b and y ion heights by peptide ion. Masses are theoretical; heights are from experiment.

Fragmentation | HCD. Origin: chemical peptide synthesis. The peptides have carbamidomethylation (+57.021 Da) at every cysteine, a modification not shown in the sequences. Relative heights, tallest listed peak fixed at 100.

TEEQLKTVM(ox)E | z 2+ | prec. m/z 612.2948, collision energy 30
148.060,16 "y1"; 231.098,100 "b2"; 295.096,55 "y2"; 360.140,15 "b3"
488.199,13 "b4"; 601.283,8 "b5"; 623.307,37 "y5"; 736.391,36 "y6"
830.425,14 "b7"; 864.450,17 "y7"; 929.494,19 "b8"; 993.492,43 "y8"

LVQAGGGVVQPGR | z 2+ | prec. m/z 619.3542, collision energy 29
175.119,7 "y1"; 213.160,25 "b2"; 232.140,2 "y2"; 329.193,62 "y3"
341.218,44 "b3"; 412.255,11 "b4"; 457.252,29 "y4"; 469.277,3 "b5"
513.278,17 "y11++"; 526.298,2 "b6"; 556.320,43 "y5"; 562.812,3 "y12++"
583.320,4 "b7"; 655.389,11 "y6"; 682.388,8 "b8"; 712.410,17 "y7"
769.432,32 "y8"; 781.457,4 "b9"; 826.453,100 "y9"; 897.490,79 "y10"
909.515,3 "b10"; 1025.549,31 "y11"

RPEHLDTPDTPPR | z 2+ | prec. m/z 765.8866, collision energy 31
175.119,12 "y1"; 254.161,12 "b2"; 369.224,6 "y3"; 470.272,100 "y4"
678.831,12 "b12++"; 687.836,18 "y12++"; 748.374,53 "b6"; 783.400,41 "y7"
1061.501,82 "b9"; 1374.665,12 "y12"

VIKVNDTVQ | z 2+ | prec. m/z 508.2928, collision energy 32
147.076,100 "y1"; 213.160,7 "b2"; 246.145,12 "y2"; 341.255,2 "b3"
385.724,3 "b7++"; 440.323,8 "b4"; 554.366,3 "b5"; 669.393,7 "b6"
770.441,16 "b7"; 803.426,17 "y7"; 869.509,5 "b8"; 916.510,3 "y8"